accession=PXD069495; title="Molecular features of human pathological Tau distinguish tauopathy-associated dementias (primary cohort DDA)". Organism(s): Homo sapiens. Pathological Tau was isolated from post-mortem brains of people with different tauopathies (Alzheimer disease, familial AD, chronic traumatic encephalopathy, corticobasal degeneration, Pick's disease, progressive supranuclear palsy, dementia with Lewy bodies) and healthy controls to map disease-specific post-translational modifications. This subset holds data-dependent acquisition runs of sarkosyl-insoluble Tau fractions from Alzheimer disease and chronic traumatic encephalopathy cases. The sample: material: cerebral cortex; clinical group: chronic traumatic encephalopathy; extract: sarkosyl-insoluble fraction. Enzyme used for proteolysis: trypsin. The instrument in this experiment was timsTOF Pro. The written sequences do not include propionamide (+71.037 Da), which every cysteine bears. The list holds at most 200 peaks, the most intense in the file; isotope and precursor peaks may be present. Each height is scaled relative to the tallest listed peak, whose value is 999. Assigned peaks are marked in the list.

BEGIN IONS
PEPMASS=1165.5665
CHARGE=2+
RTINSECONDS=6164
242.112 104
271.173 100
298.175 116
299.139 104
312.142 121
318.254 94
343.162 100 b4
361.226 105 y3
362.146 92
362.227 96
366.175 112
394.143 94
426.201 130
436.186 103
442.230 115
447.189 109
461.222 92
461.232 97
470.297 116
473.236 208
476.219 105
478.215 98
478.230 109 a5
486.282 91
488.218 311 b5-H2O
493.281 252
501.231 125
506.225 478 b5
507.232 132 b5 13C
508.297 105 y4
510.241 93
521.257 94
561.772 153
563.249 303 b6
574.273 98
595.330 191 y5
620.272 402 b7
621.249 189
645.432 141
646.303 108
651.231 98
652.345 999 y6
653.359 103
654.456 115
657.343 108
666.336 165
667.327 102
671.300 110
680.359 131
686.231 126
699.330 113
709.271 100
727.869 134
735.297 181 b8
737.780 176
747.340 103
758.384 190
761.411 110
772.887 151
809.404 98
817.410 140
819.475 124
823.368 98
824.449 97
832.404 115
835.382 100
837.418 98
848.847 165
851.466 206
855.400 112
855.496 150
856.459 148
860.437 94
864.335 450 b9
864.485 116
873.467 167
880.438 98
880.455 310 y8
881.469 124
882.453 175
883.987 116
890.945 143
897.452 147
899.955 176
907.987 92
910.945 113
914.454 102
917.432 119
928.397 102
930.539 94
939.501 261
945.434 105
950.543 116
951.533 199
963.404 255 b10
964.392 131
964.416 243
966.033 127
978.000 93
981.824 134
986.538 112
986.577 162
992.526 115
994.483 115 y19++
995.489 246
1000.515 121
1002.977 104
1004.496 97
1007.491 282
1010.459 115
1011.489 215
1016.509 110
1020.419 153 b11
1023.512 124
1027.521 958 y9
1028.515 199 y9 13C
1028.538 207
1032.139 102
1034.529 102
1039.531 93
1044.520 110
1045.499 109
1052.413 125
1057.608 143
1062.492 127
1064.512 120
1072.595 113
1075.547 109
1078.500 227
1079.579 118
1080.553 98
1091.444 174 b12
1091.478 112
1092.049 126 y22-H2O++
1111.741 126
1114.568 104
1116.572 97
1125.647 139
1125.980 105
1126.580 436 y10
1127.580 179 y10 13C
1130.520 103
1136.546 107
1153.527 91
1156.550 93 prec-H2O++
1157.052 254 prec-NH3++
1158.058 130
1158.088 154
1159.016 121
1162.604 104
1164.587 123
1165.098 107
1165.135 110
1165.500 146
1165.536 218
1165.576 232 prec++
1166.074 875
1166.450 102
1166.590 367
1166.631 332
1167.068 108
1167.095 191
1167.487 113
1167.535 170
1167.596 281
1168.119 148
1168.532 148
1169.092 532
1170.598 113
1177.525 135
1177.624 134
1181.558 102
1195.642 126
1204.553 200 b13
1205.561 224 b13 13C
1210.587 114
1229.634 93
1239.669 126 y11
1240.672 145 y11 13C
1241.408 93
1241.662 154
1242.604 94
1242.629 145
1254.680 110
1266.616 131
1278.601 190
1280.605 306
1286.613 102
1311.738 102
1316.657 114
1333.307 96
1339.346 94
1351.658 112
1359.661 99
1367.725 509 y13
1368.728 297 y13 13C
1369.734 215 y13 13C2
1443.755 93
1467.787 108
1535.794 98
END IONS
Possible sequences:
- (ac)-SGGVYGGDEVGALVFDIGSFSVR (very high, 99%)
Modified residues: acetylation on the N-terminus
Calculated monoisotopic mass: 2329.1226 Da
Precursor mass error: -1.8 ppm
Cleavages seen: 16 of 22
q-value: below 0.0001
From protein: Actin-like protein 6B (ACTL6B, O94805)
Protein positions: 2-24
Organism: Homo sapiens
Observed mass: 2329.118 Da
Order taken from the database: S1-V4, D16-I17, S21-R23